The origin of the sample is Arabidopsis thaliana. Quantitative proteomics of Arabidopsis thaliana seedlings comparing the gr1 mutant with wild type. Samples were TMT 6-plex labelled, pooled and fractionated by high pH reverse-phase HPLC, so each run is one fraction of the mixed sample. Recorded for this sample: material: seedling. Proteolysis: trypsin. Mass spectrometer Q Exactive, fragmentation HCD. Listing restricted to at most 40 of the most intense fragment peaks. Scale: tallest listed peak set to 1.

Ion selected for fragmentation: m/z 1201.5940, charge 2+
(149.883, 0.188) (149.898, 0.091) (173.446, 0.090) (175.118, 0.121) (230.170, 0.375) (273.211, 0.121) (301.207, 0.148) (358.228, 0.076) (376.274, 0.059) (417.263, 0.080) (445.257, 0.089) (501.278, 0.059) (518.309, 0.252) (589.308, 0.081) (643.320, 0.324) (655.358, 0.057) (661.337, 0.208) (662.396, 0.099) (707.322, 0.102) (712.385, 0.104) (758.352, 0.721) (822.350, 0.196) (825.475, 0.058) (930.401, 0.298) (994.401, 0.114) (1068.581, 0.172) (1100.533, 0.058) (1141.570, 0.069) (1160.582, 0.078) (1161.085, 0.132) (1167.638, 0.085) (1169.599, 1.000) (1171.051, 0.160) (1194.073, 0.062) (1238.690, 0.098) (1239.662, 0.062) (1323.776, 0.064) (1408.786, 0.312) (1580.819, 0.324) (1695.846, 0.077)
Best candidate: [TMT6plex]-AGSM[Oxidation]DN[Deamidated]GDGIAVGWLGHPVFR
Posterior probability: 99%
PTMs: a TMT 6/10/11-plex tag on the N-terminus, oxidation on M4 and deamidation on N6 | Formula: C103[13C]4H161N28[15N]O32S | Monoisotopic mass: 2401.1688 Da | Bond coverage: 14 of 20 | Protein's organism: Arabidopsis thaliana | Stretches of unproven order: M4-D5, G7-D8, G9-I10, G13-W14, P18-F20
Explained peaks: y1 (175.118) | intact tag (230.170) | a1 (273.211) | b1 (301.207) | b2 (358.228) | a3 (417.263) | b3 (445.257) | y4-NH3 (501.278) | y4 (518.309) | b5-CH4SO (643.320) | y5 (655.358) | b5 (707.322) | y6 (712.385) | b6-CH4SO (758.352) | b6 (822.350) | y7 (825.475) | b8-CH4SO (930.401) | b8 (994.401) | y9 (1068.581) | y10 (1167.638) | precursor-CH4SO 2+ (1169.599) | y11 (1238.690) | y13 (1408.786) | y15 (1580.819) | y16 (1695.846)